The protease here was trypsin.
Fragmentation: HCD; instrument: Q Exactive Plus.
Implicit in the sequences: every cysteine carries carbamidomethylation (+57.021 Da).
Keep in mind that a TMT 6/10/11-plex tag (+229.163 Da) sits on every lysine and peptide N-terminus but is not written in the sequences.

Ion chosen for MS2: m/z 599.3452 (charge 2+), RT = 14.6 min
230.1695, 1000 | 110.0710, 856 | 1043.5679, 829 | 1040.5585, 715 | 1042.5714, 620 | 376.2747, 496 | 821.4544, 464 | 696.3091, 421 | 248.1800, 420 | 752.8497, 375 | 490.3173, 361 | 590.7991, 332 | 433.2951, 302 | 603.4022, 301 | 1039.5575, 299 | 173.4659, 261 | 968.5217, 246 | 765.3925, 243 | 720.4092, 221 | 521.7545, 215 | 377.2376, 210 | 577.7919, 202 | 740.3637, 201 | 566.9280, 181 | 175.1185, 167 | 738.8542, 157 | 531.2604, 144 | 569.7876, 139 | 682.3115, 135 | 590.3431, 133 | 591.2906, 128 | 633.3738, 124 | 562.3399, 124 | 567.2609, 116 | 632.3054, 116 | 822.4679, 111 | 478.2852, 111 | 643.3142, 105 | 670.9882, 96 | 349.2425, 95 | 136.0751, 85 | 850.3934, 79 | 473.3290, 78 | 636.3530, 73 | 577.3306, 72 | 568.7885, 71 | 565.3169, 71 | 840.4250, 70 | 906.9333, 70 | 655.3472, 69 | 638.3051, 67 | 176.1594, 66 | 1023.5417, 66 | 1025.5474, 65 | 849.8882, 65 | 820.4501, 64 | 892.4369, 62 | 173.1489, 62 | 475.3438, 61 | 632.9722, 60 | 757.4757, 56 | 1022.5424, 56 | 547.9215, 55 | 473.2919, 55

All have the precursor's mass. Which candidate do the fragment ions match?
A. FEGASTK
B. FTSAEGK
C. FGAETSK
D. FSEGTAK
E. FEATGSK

B fits best.

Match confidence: 0.99
Fragment ions:
230.1695,intact tag
349.2425,a1+
376.2747,y1+
377.2376,b1+
433.2951,y2+
478.2852,b2+
562.3399,y3+
565.3169,b3+
590.3431,precursor-H2O++
633.3738,y4+
636.3530,b4+
720.4092,y5+
765.3925,b5+
821.4544,y6+